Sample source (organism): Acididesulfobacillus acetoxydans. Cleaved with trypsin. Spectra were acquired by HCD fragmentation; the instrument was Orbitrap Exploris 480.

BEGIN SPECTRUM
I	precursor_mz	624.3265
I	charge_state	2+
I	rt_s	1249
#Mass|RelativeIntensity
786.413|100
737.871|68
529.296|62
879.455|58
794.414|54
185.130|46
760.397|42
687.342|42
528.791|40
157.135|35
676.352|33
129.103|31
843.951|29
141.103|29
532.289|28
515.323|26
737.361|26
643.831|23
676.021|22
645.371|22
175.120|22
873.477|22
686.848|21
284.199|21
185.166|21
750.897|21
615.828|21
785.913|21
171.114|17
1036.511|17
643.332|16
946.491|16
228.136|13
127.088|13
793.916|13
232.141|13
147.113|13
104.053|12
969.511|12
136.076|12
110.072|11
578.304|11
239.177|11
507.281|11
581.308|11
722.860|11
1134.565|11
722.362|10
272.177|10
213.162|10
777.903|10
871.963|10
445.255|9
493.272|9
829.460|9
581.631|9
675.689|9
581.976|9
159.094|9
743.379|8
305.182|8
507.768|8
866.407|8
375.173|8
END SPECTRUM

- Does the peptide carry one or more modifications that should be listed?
  Yes. Modification entry: oxidation on M4.

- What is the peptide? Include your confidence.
  #1 LGGM(ox)LDLSGGGVR, probability 99%

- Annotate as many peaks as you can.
  104.053 [imm(M)], 171.114 [b2], 175.120 [y1], 228.136 [b3], 375.173 [b4], 445.255 [y5], 532.289 [y6], 645.371 [y7], 743.379 [y8-NH3], 760.397 [y8], 873.477 [y9], 1134.565 [y12]

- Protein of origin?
  Flagellar protein YcgR (DEACI_0252, A0A8S0X712), residues 126 to 138.

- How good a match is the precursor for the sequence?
  The m/z should be 624.3243 in theory, so the error is +3.6 ppm.